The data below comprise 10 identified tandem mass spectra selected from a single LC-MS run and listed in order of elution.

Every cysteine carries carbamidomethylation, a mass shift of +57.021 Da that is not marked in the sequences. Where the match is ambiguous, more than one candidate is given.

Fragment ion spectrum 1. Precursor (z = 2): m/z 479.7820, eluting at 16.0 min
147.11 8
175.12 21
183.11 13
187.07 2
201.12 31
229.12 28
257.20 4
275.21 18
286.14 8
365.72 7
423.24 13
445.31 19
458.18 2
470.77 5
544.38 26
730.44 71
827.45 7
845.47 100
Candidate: IDGEVGIKK (high)
Modified residues: none; Chemical formula: C42H75N11O14; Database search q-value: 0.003; Neutral mass: 957.549 Da; Order not shown by the fragments: G6-I7
Annotation: {"y1": 147.11, "int. GE": 187.07, "a2": 201.12, "b2": 229.12, "y2-H2O": 257.20, "y2": 275.21, "b3": 286.14, "y7++": 365.72, "y8++": 423.24, "y4": 445.31, "prec-H2O++": 470.77, "y5": 544.38, "y7": 730.44, "y8-H2O": 827.45, "y8": 845.47}

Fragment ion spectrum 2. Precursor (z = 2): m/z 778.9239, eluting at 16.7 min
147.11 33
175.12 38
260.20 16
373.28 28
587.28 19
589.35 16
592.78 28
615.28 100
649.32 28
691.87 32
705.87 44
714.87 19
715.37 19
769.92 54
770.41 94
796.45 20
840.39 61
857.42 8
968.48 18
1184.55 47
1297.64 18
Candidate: SRGENAPQKTDLLK (fairly high)
Modified residues: none; Chemical formula: C65H113N21O23; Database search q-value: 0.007; Neutral mass: 1555.833 Da; Order not shown by the fragments: S1-A6, P7-Q8, T10-D11
Annotation: {"y1": 147.11, "y2": 260.20, "y3": 373.28, "a6": 587.28, "y5": 589.35, "b11++": 592.78, "b6": 615.28, "b12++": 649.32, "b13++": 705.87, "prec-H2O++": 769.92, "prec-H2O++ isotope": 770.41, "b8": 840.39, "b9": 968.48, "b11": 1184.55, "b12": 1297.64}

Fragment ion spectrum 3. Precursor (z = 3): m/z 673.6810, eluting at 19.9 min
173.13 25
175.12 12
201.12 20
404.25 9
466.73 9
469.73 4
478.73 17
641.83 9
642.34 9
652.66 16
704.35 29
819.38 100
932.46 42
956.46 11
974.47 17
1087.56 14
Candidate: VTVDKDNTTIIDGAGDKEK (fairly high)
Modified residues: none; Chemical formula: C84H143N23O34; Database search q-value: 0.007; Neutral mass: 2018.021 Da; Order not shown by the fragments: V1-T2, V3-T9, G13-D16, K17-K19
Annotation: {"a2": 173.13, "b2": 201.12, "y3": 404.25, "y9++": 466.73, "b9-H2O++": 478.73, "y7": 704.35, "y8": 819.38, "y9": 932.46, "b9-H2O": 956.46, "b9": 974.47, "b10": 1087.56}

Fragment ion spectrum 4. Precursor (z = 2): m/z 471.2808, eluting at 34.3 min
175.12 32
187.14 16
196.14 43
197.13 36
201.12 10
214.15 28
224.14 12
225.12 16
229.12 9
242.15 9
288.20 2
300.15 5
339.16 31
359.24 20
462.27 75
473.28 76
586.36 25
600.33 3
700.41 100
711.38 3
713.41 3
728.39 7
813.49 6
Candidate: QLNINAIR (high)
Modified residues: none; Chemical formula: C40H72N14O12; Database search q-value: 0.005; Neutral mass: 940.547 Da; Order not shown by the fragments: none
Annotation: {"y1": 175.12, "a2": 214.15, "b2-H2O": 224.14, "b2-NH3": 225.12, "b2": 242.15, "y2": 288.20, "b3-NH3": 339.16, "y3": 359.24, "prec-H2O++": 462.27, "y4": 473.28, "y5": 586.36, "y6": 700.41, "y7": 813.49}

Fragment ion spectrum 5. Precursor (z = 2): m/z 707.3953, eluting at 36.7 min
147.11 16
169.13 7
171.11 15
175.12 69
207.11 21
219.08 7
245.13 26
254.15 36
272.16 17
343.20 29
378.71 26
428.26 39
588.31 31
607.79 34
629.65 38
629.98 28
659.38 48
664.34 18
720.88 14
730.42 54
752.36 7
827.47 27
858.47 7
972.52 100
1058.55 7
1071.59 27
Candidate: ASLAVNQAGAALTAR (high)
Modified residues: none; Chemical formula: C59H104N20O20; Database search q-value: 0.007; Neutral mass: 1412.776 Da; Order not shown by the fragments: A1-L3, G9-A14
Annotation: {"int. AV": 171.11, "y1": 175.12, "b3-H2O": 254.15, "b3": 272.16, "b4": 343.20, "y7": 659.38, "y8": 730.42, "y9": 858.47, "y10": 972.52, "y11": 1071.59}

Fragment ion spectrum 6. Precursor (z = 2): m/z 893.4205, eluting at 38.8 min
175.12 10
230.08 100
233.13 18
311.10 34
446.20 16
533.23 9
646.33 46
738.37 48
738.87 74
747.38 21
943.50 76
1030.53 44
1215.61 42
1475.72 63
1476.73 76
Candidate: YM[Oxidation]PYGQSPVTPTCLR (high)
Modified residues: oxidation on M2; Chemical formula: C78H120N20O24S2; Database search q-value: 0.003; Neutral mass: 1784.826 Da; Order not shown by the fragments: Y1-M2, P3-Y4, G5-Q6, P8-V9, P11-L14
Annotation: {"y1": 175.12, "b2": 311.10, "int. PYGQ": 446.20, "int. PYGQS": 533.23, "y5": 646.33, "y13++": 738.37, "y13++ isotope": 738.87, "y6": 747.38, "y8": 943.50, "y9": 1030.53, "y11": 1215.61, "y13": 1475.72, "y13 isotope": 1476.73}

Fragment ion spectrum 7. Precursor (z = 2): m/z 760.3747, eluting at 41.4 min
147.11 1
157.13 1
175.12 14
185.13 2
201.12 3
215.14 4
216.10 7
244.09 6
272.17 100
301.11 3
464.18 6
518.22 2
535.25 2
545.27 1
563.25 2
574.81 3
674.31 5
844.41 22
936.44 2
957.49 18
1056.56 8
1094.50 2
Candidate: YGDQVLGIETGDPR (fairly high)
Modified residues: none; Chemical formula: C65H102N18O24; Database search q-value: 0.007; Neutral mass: 1518.735 Da; Order not shown by the fragments: Y1-Q4, G7-I8, T10-D12
Annotation: {"y1": 175.12, "int. DQ-CO": 216.10, "int. DQ": 244.09, "y2": 272.17, "int. GDQ": 301.11, "b4": 464.18, "a5": 535.25, "y5": 545.27, "b5": 563.25, "y6": 674.31, "y8": 844.41, "y9": 957.49, "y10": 1056.56}

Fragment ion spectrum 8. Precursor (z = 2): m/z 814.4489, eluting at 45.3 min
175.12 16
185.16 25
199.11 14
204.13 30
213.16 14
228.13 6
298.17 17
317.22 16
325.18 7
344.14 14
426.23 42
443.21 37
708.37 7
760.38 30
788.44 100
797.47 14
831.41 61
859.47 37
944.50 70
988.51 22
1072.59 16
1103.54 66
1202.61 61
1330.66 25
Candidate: VLDDLKLAGEQELGK (high)
Modified residues: none; Chemical formula: C71H122N18O25; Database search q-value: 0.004; Neutral mass: 1626.883 Da; Order not shown by the fragments: V1-L2, G9-E12, G14-K15
Annotation: {"a2": 185.16, "y2": 204.13, "b2": 213.16, "y3": 317.22, "int. LDD": 344.14, "b4": 443.21, "y13++": 708.37, "y7": 760.38, "b7": 797.47, "y8": 831.41, "y9": 944.50, "y10": 1072.59}

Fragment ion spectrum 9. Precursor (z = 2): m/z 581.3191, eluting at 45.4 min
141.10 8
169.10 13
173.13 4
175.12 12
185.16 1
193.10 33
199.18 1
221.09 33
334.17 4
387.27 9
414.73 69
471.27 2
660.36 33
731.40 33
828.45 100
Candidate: GYLPAGTDVLR (fairly high)
Modified residues: none; Chemical formula: C52H84N14O16; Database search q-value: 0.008; Neutral mass: 1160.624 Da; Order not shown by the fragments: G1-Y2, G6-D8, V9-L10
Annotation: {"int. PA-CO": 141.10, "int. PA": 169.10, "y1": 175.12, "a2": 193.10, "b2": 221.09, "b3": 334.17, "y3": 387.27, "y8++": 414.73, "y9++": 471.27, "y6": 660.36, "y7": 731.40, "y8": 828.45}

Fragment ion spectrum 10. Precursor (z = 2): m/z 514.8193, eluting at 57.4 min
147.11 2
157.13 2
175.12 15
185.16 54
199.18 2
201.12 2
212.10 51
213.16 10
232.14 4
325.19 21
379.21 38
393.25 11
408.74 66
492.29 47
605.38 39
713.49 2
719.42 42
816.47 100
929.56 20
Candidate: IVPNIIFGR (fairly high)
Modified residues: none; Chemical formula: C49H81N13O11; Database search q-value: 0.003; Neutral mass: 1027.624 Da; Order not shown by the fragments: I1-V2
Annotation: {"y1": 175.12, "a2": 185.16, "int. PN": 212.10, "b2": 213.16, "y2": 232.14, "int. PNI": 325.19, "y3": 379.21, "y7++": 408.74, "y4": 492.29, "y5": 605.38, "y6": 719.42, "y7": 816.47}

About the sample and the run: Enzyme used for proteolysis: trypsin. Measurements were performed with Q Exactive as the instrument.